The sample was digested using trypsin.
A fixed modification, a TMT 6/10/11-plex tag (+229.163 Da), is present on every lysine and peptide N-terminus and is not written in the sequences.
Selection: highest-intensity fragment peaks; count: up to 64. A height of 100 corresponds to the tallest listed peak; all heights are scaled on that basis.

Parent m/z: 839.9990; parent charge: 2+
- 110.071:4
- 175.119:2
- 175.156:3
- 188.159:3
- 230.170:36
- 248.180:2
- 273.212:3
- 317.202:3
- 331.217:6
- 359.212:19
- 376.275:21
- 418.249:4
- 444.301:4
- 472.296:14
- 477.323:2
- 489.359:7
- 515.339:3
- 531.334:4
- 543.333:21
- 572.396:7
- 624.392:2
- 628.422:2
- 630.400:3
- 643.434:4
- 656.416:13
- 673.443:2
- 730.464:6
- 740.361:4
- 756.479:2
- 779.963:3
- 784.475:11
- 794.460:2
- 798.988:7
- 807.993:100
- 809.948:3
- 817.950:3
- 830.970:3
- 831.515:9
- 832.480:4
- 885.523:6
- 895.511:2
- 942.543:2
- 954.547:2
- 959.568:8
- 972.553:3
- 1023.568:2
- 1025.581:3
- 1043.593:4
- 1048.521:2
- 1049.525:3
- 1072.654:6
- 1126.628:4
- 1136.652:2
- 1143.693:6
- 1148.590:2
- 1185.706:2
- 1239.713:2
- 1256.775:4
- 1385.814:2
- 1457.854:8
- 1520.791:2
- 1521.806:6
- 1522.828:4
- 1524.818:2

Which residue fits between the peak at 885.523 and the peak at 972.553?
A difference of 87.030 is observed; it matches serine (S), residue mass 87.032.

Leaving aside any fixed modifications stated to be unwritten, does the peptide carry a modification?
Yes, oxidation on M9.

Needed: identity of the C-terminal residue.
Lysine, written K.

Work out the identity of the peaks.
intact tag (230.170); a(1)+ (331.217); b(1)+ (359.212); y(1)+ (376.275); a(2)+ (444.301); b(2)+ (472.296); y(2)+ (489.359); a(3)+ (515.339); b(3)+ (543.333); y(3)-CH4SO+ (572.396); a(4)+ (628.422); y(4)-CH4SO+ (643.434); b(4)+ (656.416); y(5)-CH4SO+ (730.464); a(5)+ (756.479); b(5)+ (784.475); y(5)+ (794.460); parent-CH4SO++ (807.993); y(6)-CH4SO+ (831.515); b(6)+ (885.523); y(6)+ (895.511); b(7)-H2O+ (954.547); y(7)-CH4SO+ (959.568); b(7)+ (972.553); y(7)+ (1023.568); b(8)-H2O+ (1025.581); b(8)+ (1043.593); y(8)-CH4SO+ (1072.654); b(9)-CH4SO+ (1126.628); y(8)+ (1136.652); y(9)-CH4SO+ (1143.693); b(10)-CH4SO+ (1239.713); y(10)-CH4SO+ (1256.775)

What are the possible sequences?
- ELALQTSAM(+15.99)IK [0.99]

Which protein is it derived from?
RNA helicase (A0T1H2), residues 139 to 149.

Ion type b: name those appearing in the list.
b1, b2, b3, b4, b5, b6, b7 and b8.

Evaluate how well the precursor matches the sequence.
m/z calculated: 839.9943. Resulting error: +5.6 ppm.

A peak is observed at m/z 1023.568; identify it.
m/z: 1023.568 | Ion: y(7)+ | Description: the last 7 residues (QTSAMIK), charge 1+